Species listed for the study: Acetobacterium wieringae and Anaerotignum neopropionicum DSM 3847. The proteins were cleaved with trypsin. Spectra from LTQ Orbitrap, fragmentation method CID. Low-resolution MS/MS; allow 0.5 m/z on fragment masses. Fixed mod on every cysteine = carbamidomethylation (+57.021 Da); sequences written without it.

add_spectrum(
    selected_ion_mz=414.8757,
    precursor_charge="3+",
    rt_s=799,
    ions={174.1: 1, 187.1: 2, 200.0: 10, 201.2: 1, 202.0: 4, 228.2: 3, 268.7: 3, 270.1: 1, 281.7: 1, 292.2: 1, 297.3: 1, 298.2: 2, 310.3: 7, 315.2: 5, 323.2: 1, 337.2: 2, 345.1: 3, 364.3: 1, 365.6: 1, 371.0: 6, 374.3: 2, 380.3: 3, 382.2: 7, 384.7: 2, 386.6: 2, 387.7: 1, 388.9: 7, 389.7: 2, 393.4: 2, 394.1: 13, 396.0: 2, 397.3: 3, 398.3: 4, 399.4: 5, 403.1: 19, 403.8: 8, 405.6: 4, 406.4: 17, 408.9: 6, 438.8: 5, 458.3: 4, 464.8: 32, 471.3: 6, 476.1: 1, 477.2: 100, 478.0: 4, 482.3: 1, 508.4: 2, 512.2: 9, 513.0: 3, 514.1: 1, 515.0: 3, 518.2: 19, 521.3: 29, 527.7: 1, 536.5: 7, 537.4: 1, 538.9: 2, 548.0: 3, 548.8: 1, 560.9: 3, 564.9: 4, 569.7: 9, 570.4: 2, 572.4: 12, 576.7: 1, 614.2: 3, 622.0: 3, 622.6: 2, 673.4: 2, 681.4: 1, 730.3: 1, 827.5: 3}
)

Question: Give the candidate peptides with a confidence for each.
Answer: {"NSLTPGHPEYK": 0.99}

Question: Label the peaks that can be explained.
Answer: y2 at 310.3; y4 at 536.5; y5 at 673.4; y7 at 827.5; y8^2 at 464.8; y9^2 at 521.3; y10^2 at 564.9; b2 at 202.0; b3 at 315.2; b8^2 at 403.1; y4-H2O at 518.2; y9-H2O^2 at 512.2; b4-H2O at 398.3; b8-H2O^2 or b8-NH3^2 at 394.1; y4 iso1 at 537.4

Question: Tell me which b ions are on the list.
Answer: b2, b3 and b8.